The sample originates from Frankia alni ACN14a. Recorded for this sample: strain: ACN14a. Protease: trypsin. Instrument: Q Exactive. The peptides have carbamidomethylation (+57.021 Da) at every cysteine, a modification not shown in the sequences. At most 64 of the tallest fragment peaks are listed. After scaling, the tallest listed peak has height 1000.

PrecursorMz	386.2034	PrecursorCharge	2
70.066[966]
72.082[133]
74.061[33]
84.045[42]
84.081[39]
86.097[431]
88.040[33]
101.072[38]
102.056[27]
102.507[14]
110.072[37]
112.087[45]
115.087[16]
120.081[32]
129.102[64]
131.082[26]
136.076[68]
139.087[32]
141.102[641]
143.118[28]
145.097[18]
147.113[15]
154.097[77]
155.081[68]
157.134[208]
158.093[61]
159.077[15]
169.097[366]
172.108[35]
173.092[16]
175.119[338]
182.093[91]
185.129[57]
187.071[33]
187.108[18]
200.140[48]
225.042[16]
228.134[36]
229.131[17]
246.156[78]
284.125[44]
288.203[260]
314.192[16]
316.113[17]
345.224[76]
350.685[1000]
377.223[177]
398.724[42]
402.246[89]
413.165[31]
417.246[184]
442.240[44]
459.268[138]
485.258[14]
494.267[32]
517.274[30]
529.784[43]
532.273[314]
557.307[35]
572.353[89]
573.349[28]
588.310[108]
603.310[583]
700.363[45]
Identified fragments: 175.119 is y1 +R | 288.203 is y2 +L | 417.246 is y3 +E | 532.273 is y4 +D | 603.310 is y5 +A | 700.363 is y6 +P | 350.685 is y6 2+ | 169.097 is b2 +AP | 158.093 is y1-NH3 | 141.102 is a2 | 159.077 is internal AD-CO | 187.071 is internal AD | 284.125 is internal PAD | 316.113 is internal ADE | 413.165 is internal PADE | 70.066 is immonium P | 84.045 is immonium E-H2O | 86.097 is immonium L/I | 88.040 is immonium D | 102.056 is immonium E | 112.087 is immonium R-NH3
Leading candidate: APADELR
Probability correct: 80%
Other contenders: APADEIR (15%)
Observed mass: 770.392 Da